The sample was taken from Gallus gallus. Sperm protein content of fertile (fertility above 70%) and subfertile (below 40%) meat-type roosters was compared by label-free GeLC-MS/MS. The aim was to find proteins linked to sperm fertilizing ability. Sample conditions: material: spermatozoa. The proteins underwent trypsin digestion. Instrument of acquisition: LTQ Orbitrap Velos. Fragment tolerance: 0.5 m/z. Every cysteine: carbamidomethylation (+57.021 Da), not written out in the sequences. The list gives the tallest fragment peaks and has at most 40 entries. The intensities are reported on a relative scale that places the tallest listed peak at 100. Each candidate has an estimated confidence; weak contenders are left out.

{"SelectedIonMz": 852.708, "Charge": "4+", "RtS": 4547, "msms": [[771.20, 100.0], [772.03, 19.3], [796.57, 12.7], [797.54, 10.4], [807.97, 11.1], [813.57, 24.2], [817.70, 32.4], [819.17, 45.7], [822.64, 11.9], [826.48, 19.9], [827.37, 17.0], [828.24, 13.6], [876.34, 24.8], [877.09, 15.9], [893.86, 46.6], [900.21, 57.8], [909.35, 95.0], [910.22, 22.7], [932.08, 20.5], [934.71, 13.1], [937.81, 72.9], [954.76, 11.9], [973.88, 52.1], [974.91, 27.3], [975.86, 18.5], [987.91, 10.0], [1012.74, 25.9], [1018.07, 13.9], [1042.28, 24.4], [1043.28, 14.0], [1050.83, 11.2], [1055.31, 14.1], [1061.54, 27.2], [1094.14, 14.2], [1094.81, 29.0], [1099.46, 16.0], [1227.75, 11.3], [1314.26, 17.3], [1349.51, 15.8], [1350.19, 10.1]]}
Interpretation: KVEQLIAGDGSLNHEYLPILGLPEFRANASR [90%]
PTMs: none
Formula: C152H243N43O46
Calculated monoisotopic mass: 3406.7997 Da
Explained intensity: 50%
Backbone bonds with an ion: 11 of 30
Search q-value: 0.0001
From protein: Aspartate aminotransferase, cytoplasmic (GOT1, P00504)
Location: 55-85
Order taken from the database: V2-E3, Q4-L5, G8-D9, G10-L12, Y16-L17, P18-R31
Explained peaks: y16++ at 909.35; y17++ at 973.88; y18++ at 1042.28; y19++ at 1099.46; y22++ at 1227.75; y24+++ at 876.34; y25++ at 1349.51; y26+++ at 937.81; y28+++ at 1018.07; y30+++ at 1094.14; b15++ at 796.57; b17++ at 934.71; y14++ or y20+++ at 771.20; y25+++ or y16-H2O++ at 900.21